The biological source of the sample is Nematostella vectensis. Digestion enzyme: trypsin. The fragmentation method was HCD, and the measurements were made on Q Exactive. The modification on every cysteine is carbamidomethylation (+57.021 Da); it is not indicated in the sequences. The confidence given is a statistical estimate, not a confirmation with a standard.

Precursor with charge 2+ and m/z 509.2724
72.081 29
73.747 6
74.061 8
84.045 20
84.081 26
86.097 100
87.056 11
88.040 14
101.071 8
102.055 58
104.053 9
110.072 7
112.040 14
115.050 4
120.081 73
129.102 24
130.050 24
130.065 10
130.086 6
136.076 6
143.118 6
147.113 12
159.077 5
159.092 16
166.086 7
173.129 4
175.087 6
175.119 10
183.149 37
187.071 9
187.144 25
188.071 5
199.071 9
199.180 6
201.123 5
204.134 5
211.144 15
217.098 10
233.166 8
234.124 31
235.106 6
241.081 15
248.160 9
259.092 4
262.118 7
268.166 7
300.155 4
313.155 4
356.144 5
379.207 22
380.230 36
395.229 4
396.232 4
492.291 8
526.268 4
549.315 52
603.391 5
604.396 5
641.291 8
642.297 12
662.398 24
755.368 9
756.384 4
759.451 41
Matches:
* [Acetyl]-SEPLGLGFR [99%]
Modified residues: acetylation on the N-terminus
Elemental formula: C46H72N12O14
Monoisotopic mass: 1016.5291 Da
Mass error: +1.1 ppm
Matched intensity: 56%
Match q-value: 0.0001
Explained peaks:
immonium E-H2O 84.045
immonium L/I 86.097
a1 102.055
immonium F 120.081
b1 130.050
y1 175.119
int(PL-CO) 183.149
int(PL) 211.144
b2-H2O 241.081
b2 259.092
int(PLG) 268.166
b3 356.144
y3 379.207
y7++ 380.230
y4 492.291
y5 549.315
y6 662.398
y7 759.451